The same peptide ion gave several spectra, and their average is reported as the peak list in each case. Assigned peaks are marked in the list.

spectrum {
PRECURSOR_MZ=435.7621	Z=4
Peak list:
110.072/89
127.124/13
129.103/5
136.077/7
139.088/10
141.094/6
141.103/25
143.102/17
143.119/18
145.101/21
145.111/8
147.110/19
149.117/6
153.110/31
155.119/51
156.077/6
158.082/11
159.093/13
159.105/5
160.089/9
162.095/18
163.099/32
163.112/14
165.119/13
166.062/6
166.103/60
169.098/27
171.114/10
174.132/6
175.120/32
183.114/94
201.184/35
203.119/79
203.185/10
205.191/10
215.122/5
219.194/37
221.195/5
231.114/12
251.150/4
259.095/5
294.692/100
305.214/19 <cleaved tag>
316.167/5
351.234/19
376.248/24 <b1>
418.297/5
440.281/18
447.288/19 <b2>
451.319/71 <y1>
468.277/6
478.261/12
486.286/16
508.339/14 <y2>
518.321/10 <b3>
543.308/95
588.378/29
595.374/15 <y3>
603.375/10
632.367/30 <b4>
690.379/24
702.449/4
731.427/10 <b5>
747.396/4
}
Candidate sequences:
1) (itraq8)-AAANVPAFVSGK(itraq8)	probable
PTMs: an iTRAQ 8-plex tag on the N-terminus and an iTRAQ 8-plex tag on K12
Monoisotopic mass: 1739.0191 Da
Intensity explained: 15%
From protein: DNA-binding protein HU-alpha (hupA, P0ACF0)

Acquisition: This sample is of Escherichia coli origin. Fragmentation | HCD.